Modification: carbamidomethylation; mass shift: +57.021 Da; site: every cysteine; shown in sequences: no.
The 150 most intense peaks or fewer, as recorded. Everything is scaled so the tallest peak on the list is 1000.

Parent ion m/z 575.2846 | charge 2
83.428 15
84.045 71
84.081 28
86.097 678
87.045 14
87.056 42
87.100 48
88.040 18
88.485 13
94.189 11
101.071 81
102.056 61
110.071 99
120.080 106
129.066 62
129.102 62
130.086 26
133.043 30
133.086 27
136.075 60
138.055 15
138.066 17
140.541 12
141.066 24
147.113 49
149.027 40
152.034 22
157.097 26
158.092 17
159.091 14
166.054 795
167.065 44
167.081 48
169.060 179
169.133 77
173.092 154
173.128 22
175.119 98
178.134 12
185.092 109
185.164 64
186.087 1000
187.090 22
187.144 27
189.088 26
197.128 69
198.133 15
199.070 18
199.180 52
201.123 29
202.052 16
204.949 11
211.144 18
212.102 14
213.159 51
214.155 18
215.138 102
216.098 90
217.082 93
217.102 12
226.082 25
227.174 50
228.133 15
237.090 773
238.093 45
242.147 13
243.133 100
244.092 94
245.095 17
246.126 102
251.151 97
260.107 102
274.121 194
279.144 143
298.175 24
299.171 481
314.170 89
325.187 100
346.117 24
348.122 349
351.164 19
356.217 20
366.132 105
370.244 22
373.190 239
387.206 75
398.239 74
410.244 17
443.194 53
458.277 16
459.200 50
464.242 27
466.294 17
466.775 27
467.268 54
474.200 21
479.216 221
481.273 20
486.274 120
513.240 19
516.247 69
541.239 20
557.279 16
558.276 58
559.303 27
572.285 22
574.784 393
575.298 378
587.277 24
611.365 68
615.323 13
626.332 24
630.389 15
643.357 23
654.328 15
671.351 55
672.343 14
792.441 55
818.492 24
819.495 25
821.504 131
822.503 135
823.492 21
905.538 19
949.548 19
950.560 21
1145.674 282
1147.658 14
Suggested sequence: GQIVCIIEAM(ox) - 0.99
Molecular formula: C48H84N12O16S2 | Precursor error: -2.0 ppm | Backbone bonds with an ion: 7 of 9 | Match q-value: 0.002 | Neutral mass: 1148.555 Da | Peptide ends: one end was not made by the enzyme | Residues whose order the peaks leave open: G1-Q2, C5-I6
Matched peaks: 84.045 Imm-E-H2O; 86.097 Imm-L/I; 87.100 Imm-L/I 13C; 101.071 Imm-Q; 102.056 Imm-E; 133.043 Imm-C(cam); 158.092 a2; 166.054 y1; 169.060 b2-NH3; 173.092 y2-CH4SO; 185.164 IV-CO internal; 186.087 b2; 187.090 b2 13C; 199.180 II-CO internal; 213.159 IV internal; 215.138 IE-CO internal; 227.174 II internal; 237.090 y2; 238.093 y2 13C; 243.133 IE internal; 246.126 CI-CO internal; 260.107 VC internal; 274.121 CI internal; 299.171 b3; 314.170 IEA internal; 348.122 y3-H2O; 356.217 IIE internal; 366.132 y3; 370.244 a4; 373.190 IVC internal; 387.206 CII internal; 398.239 b4; 479.216 y4; 486.274 IVCI internal; 516.247 CIIE internal; 541.239 b5-NH3; 643.357 a6; 654.328 b6-NH3; 671.351 b6

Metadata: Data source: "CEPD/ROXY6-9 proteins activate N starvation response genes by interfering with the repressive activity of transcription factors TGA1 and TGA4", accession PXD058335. Sample organism: Arabidopsis thaliana. Conditions of this sample: strain: Col-0; material: root; treatment: biotin 150 µM, 1 h; extract: streptavidin pull-down of biotinylated proteins. The digestion used trypsin. Mass spectrometer: Q Exactive HF. Charge deconvolution was applied to those fragments whose charge was readable.